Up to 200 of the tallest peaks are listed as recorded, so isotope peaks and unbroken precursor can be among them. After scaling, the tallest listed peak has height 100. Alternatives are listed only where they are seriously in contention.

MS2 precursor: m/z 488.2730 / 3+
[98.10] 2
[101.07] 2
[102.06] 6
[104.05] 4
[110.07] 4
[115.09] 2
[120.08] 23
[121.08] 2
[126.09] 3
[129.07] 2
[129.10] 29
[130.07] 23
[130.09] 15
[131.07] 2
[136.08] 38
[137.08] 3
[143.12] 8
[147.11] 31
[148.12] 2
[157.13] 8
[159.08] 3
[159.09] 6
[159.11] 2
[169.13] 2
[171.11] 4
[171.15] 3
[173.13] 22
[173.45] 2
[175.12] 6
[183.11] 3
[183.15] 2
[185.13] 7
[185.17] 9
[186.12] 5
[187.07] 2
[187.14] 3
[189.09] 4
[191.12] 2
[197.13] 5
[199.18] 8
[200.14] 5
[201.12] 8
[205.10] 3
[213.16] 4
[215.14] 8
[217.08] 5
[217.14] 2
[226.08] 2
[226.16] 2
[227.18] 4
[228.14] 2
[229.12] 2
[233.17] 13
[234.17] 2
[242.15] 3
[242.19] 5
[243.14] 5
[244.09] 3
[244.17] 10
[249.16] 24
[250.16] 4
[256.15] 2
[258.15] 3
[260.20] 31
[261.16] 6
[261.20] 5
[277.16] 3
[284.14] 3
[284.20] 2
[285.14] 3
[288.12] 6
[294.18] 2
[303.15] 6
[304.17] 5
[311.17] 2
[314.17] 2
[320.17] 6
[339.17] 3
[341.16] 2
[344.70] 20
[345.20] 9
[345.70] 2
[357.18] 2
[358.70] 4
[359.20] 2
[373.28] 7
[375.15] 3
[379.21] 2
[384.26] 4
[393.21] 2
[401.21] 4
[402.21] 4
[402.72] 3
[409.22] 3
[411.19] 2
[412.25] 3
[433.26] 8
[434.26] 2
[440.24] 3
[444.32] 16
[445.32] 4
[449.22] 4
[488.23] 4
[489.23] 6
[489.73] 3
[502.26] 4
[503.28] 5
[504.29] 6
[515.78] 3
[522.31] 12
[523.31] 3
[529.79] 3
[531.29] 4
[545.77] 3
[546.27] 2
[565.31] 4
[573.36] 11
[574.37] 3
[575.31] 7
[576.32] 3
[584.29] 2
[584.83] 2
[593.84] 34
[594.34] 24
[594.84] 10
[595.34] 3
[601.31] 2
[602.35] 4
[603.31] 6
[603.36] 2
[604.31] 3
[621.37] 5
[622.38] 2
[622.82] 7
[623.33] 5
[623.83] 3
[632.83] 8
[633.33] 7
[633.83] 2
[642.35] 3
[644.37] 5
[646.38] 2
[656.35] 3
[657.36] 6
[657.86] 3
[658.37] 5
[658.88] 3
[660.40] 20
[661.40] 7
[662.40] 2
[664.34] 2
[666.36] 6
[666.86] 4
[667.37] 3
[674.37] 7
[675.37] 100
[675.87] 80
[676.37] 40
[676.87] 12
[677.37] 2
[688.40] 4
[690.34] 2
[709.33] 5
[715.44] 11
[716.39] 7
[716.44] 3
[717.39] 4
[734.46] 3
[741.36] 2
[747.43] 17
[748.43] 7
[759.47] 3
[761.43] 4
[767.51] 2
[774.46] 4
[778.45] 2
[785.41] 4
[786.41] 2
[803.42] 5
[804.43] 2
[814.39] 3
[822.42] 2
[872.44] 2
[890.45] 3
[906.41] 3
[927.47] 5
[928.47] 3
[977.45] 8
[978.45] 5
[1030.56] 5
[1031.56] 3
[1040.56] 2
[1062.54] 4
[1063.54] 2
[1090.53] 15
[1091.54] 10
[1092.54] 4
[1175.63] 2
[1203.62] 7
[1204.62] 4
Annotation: [(147.11, "y1"), (260.20, "y2"), (373.28, "y3"), (187.14, "y3^2"), (444.32, "y4"), (573.36, "y5"), (660.40, "y6"), (747.43, "y7"), (1030.56, "y9"), (515.78, "y9^2"), (593.84, "y10^2"), (675.37, "y11^2"), (277.16, "b2"), (433.26, "b3"), (716.39, "b5"), (358.70, "b5^2"), (803.42, "b6"), (402.21, "b6^2"), (890.45, "b7"), (1090.53, "b9"), (545.77, "b9^2"), (1203.62, "b10"), (129.10, "y1-H2O"), (130.09, "y1-NH3"), (242.19, "y2-H2O"), (584.83, "y10-H2O^2"), (666.36, "y11-H2O^2"), (785.41, "b6-H2O"), (393.21, "b6-H2O^2"), (872.44, "b7-H2O"), (249.16, "a2"), (688.40, "a5"), (1062.54, "a9"), (1175.63, "a10"), (157.13, "internal AI-CO"), (185.13, "internal AI"), (189.09, "internal SE-CO"), (199.18, "internal IL-CO"), (217.08, "internal SE"), (227.18, "internal IL"), (256.15, "internal PW-CO"), (284.14, "internal PW"), (288.12, "internal SEA"), (314.17, "internal EAI"), (320.17, "internal YR"), (375.15, "internal SSEA"), (401.21, "internal SEAI"), (440.24, "internal RPW"), (603.31, "internal YRPW"), (102.06, "imm(E)"), (136.08, "imm(Y)"), (159.09, "imm(W)"), (137.08, "imm(Y)+i"), (148.12, "y1+i"), (250.16, "a2+i"), (261.20, "y2+i"), (359.20, "b5^2+i"), (402.72, "b6^2+i"), (434.26, "b3+i"), (445.32, "y4+i"), (546.27, "b9^2+i"), (574.37, "y5+i"), (594.34, "y10^2+i"), (594.84, "y10^2+2i"), (595.34, "y10^2+3i"), (604.31, "internal YRPW+i"), (661.40, "y6+i"), (662.40, "y6+2i"), (666.86, "y11-H2O^2+i"), (667.37, "y11-H2O^2+2i"), (675.87, "y11^2+i"), (676.37, "y11^2+2i"), (676.87, "y11^2+3i"), (717.39, "b5+i"), (748.43, "y7+i"), (786.41, "b6-H2O+i"), (804.43, "b6+i"), (1031.56, "y9+i"), (1063.54, "a9+i"), (1091.54, "b9+i"), (1092.54, "b9+2i"), (1204.62, "b10+i")]
Top candidate: LYRPWSSEAILK
Probability: 99%
Modifications: none
Error: -0.6 ppm
Intensity explained: 60%
Order taken from the database: P4-W5

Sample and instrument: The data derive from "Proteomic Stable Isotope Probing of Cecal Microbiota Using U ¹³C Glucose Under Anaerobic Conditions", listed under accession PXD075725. Sample details: organism: mouse cecal microbiota; treatment: 100% U-13C glucose labelling; medium: deoxygenated M9 medium with 0.3 g/L sodium thioglycolate; setting: anaerobic incubation. The sample was digested using trypsin. Instrument: Orbitrap Fusion Lumos; fragmentation: HCD.